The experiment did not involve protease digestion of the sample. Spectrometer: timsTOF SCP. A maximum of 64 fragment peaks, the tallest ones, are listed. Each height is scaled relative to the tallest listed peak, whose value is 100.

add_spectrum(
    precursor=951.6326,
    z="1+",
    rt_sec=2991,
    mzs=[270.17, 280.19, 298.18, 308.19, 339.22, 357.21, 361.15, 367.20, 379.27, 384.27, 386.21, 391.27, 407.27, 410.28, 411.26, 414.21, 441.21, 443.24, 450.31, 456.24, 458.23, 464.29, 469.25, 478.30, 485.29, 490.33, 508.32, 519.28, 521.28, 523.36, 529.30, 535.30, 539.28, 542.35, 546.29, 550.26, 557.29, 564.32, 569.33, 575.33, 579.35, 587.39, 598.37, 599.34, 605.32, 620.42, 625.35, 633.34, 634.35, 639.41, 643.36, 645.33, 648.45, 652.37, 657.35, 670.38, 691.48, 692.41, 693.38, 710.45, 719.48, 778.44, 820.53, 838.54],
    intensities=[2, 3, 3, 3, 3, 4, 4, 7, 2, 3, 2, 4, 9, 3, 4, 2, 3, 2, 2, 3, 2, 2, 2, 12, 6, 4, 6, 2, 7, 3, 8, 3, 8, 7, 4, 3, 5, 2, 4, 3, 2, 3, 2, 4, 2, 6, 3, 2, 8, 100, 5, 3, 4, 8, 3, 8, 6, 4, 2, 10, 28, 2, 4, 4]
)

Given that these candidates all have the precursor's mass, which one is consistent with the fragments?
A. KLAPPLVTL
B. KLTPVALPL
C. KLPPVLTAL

A, that is, KLAPPLVTL.

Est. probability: 0.99
Peak labels: 308.19 (internal PPL), 407.27 (internal PPLV), 410.28 (b4), 411.26 (internal PLVT), 508.32 (internal PPLVT), 542.35 (y5), 639.41 (y6), 691.48 (a7), 710.45 (y7), 719.48 (b7), 820.53 (b8)